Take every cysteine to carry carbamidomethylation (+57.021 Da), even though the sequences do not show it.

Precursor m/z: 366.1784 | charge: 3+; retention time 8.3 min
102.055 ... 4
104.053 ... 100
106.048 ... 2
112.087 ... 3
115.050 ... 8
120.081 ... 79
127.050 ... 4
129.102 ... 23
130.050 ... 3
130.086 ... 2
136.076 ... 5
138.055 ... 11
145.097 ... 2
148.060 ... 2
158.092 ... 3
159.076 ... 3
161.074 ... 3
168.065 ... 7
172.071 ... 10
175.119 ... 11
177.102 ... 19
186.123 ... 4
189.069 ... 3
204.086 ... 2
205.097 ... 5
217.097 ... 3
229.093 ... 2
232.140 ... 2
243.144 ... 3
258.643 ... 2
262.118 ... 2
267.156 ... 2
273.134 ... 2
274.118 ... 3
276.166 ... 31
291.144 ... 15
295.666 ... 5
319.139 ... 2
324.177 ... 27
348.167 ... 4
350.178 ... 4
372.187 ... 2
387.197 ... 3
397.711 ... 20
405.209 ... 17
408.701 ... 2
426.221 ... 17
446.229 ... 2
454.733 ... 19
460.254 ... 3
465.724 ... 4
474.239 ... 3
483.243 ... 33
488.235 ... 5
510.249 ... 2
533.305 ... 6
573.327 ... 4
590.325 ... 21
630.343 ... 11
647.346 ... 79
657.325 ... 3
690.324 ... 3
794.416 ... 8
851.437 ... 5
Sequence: MGGGFGGKETR
Confidence: confident, 99%
Alternatives: none
Theoretical neutral mass: 1095.5131 Da
Explained intensity: 80%
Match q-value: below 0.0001
From protein: Xanthine dehydrogenase/oxidase (XDH, P47989)
Location: 795-805
Neutral mass: 1095.513 Da
Residues whose order the peaks leave open: none
Peak assignments:
102.055 ... 4 Imm-E
104.053 ... 100 Imm-M
106.048 ... 2 ?
112.087 ... 3 Imm-R-NH3
115.050 ... 8 internal GG
120.081 ... 79 Imm-F
127.050 ... 4 ?
129.102 ... 23 ?
130.050 ... 3 ?
130.086 ... 2 ?
136.076 ... 5 ?
138.055 ... 11 ?
145.097 ... 2 ?
148.060 ... 2 ?
158.092 ... 3 y1-NH3
159.076 ... 3 ?
161.074 ... 3 a2
168.065 ... 7 ?
172.071 ... 10 internal GGG
175.119 ... 11 y1
177.102 ... 19 internal GF-CO
186.123 ... 4 internal GK
189.069 ... 3 b2
204.086 ... 2 ?
205.097 ... 5 internal GF
217.097 ... 3 ?
229.093 ... 2 ?
232.140 ... 2 ?
243.144 ... 3 internal GGK
258.643 ... 2 y4-NH3(2+)
262.118 ... 2 internal GGF
267.156 ... 2 y4(2+)
273.134 ... 2 ?
274.118 ... 3 ?
276.166 ... 31 y2
291.144 ... 15 ?
295.666 ... 5 y5(2+)
319.139 ... 2 internal GGGF
324.177 ... 27 y6(2+)
348.167 ... 4 ?
350.178 ... 4 ?
372.187 ... 2 internal GGKE
387.197 ... 3 y3-H2O
397.711 ... 20 y7(2+)
405.209 ... 17 y3
408.701 ... 2 ?
426.221 ... 17 y8(2+)
446.229 ... 2 ?
454.733 ... 19 y9(2+)
460.254 ... 3 ?
465.724 ... 4 ?
474.239 ... 3 y10-H2O(2+)
483.243 ... 33 y10(2+)
488.235 ... 5 ?
510.249 ... 2 ?
533.305 ... 6 y4
573.327 ... 4 ?
590.325 ... 21 y5
630.343 ... 11 ?
647.346 ... 79 y6
657.325 ... 3 ?
690.324 ... 3 ?
794.416 ... 8 y7
851.437 ... 5 y8

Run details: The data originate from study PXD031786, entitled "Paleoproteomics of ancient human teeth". The biological material was derived from Homo sapiens. Proteolytic enzyme: trypsin. Run on Orbitrap Exploris 480.